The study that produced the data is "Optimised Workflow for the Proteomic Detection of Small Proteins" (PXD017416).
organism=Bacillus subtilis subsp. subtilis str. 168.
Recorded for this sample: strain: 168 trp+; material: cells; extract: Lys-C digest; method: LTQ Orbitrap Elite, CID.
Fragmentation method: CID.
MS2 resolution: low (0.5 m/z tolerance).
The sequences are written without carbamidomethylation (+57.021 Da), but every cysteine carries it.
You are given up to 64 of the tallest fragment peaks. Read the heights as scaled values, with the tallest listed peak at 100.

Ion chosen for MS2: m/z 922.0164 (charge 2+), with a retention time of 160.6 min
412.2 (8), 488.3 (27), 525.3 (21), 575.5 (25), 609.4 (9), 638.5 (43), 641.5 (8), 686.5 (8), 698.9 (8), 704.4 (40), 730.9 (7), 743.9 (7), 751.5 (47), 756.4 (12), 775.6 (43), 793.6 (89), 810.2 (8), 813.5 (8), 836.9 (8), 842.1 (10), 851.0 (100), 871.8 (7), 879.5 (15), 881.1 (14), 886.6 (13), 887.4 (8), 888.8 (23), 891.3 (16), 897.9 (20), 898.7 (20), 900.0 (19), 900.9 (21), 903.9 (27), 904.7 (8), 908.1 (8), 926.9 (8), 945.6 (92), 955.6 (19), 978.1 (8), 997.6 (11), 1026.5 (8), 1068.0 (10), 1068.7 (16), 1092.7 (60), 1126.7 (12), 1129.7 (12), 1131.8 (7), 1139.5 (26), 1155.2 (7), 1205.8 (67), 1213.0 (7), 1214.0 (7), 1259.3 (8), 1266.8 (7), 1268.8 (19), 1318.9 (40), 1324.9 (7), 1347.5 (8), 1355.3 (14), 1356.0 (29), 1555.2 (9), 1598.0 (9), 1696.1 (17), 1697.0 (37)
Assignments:
b4: 412.2
y4: 488.3
b5: 525.3
y5: 575.5
b6: 638.5
y6-H2O: 686.5
y6: 704.4
b7: 751.5
y7: 775.6
y15²⁺: 793.6
y16-H2O²⁺: 842.1
y16²⁺: 851.0
y8-NH3: 871.8
y8: 888.8
y9: 945.6
b9: 955.6
b10: 1068.7
y10: 1092.7
b11: 1139.5
y11: 1205.8
b12: 1268.8
y12: 1318.9
b13: 1356.0
b15: 1598.0
b16: 1697.0
Peptide call: (carb)-VDPGLILFGLAESELVK
ID confidence: highly likely, 90%
Runners-up: none in contention
Modifications: carbamylation on the N-terminus; Elemental formula: C85H139N19O26; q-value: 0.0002; Source protein: 5-oxoprolinase subunit A (pxpA, P42963); Location: 136-152; Measured neutral mass: 1842.018 Da